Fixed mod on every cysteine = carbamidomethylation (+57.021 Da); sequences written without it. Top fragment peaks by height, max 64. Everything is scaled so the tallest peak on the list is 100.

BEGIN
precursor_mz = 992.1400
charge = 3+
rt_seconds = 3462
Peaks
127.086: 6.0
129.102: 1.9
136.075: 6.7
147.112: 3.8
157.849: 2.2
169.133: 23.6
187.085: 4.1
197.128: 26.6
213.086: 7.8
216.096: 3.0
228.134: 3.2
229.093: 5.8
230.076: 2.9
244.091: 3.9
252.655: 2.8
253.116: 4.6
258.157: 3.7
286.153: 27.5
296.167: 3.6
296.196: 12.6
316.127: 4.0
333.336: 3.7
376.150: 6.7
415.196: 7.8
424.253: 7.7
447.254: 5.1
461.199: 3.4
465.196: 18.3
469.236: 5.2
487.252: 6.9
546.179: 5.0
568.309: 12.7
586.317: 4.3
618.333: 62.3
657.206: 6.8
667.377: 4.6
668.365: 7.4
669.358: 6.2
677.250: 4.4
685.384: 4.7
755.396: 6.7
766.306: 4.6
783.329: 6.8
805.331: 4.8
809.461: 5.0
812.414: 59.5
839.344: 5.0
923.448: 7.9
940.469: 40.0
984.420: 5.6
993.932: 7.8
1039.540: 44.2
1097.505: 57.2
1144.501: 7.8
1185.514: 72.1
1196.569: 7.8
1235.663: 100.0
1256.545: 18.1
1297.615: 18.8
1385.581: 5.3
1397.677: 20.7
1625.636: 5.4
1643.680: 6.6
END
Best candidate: VWEYSSSIQNSDNDLPVVQGSSSFSLK at M+1 80%
Precursor neutral mass: 2973.398 Da (M+1 peak)
Peaks accounted for:
y1-H2O: 129.102
Imm-Y: 136.075
y1: 147.112
internal PV-CO: 169.133
internal PV: 197.128
internal VQ: 228.134
internal DN: 230.076
a2: 258.157
b2: 286.153
internal PVV: 296.196
internal WE: 316.127
b3: 415.196
internal PVVQ: 424.253
internal PVVQGS: 568.309
y12^2: 618.333
y6: 668.365
y7: 755.396
y8: 812.414
b7: 839.344
y9-NH3: 923.448
y9: 940.469
y10: 1039.540
y12: 1235.663

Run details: Source species: Homo sapiens. Peptides were generated by digestion with trypsin. How were the ions fragmented? By HCD.